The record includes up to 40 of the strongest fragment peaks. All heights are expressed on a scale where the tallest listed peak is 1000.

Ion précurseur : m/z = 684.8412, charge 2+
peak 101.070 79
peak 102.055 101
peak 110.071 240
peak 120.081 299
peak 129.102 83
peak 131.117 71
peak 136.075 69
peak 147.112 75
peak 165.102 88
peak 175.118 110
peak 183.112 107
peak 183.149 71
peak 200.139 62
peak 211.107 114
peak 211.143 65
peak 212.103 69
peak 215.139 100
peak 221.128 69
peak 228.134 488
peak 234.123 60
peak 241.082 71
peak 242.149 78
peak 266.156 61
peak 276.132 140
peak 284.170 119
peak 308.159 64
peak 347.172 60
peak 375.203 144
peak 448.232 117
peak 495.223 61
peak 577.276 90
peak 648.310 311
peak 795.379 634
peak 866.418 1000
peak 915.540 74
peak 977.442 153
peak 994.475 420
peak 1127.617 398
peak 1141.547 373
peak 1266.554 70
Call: LNFQAFAELC[+57.0215]R - 99%
Precursor error: +1.6 ppm
Bond coverage: 8 of 10
Measured neutral mass: 1367.668 Da
Residues whose order the peaks leave open: L1-N2, L9-C10
Annotated peaks: {"imm Q": 101.070, "imm E": 102.055, "imm F": 120.081, "y1": 175.118, "a2": 200.139, "b2-NH3": 211.107, "b2": 228.134, "internal FQ": 276.132, "internal FQA": 347.172, "b3": 375.203, "y3": 448.232, "y4": 577.276, "y5": 648.310, "y6": 795.379, "y7": 866.418, "y8-NH3": 977.442, "y8": 994.475, "y9": 1141.547}

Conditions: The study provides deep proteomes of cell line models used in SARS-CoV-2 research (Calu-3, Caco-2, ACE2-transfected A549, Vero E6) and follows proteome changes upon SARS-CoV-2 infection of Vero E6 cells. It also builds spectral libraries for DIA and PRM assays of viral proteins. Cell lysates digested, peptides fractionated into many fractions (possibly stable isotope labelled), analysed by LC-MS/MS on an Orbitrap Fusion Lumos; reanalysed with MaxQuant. Digestion: trypsin. The spectra were recorded on Orbitrap Fusion Lumos.